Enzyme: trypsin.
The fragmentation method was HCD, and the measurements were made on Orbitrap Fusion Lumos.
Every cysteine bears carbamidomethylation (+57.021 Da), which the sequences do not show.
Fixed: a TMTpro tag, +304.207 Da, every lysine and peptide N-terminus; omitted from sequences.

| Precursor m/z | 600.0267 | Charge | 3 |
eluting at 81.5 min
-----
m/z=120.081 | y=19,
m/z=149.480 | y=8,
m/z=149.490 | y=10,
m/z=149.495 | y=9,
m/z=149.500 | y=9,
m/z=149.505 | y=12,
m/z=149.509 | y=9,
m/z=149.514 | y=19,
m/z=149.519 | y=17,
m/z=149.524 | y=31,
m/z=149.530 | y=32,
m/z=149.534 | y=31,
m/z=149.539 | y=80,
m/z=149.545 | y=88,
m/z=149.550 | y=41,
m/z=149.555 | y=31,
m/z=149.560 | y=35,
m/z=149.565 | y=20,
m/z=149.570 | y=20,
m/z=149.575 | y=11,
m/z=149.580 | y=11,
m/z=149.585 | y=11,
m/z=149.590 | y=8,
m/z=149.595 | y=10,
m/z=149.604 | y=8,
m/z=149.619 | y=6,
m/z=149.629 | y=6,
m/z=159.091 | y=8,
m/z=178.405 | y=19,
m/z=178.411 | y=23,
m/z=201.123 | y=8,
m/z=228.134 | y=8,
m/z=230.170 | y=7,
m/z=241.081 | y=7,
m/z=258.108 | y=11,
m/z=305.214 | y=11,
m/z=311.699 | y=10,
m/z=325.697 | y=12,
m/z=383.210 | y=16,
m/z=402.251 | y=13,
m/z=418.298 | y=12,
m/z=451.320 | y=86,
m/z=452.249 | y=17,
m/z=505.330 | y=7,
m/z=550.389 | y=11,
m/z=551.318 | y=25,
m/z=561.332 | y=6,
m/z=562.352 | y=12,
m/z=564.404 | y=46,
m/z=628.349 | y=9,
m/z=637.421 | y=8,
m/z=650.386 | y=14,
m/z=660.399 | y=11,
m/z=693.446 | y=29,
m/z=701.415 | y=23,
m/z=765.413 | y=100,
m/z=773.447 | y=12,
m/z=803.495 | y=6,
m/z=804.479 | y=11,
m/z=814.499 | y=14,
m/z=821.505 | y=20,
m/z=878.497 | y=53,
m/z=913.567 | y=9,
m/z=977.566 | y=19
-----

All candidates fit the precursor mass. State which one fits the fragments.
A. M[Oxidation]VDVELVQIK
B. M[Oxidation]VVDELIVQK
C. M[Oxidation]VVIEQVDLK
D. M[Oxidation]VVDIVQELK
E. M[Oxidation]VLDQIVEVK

Option D.

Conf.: 99%
Assignments: {"451.320": "y_1", "564.404": "y_2", "693.446": "y_3", "821.505": "y_4", "452.249": "b_1", "551.318": "b_2", "650.386": "b_3", "765.413": "b_4", "878.497": "b_5", "977.566": "b_6", "803.495": "y_4-H2O", "804.479": "y_4-NH3", "402.251": "y_4-H2O++", "701.415": "b_4-CH4SO", "814.499": "b_5-CH4SO", "913.567": "b_6-CH4SO", "305.214": "tag ion"}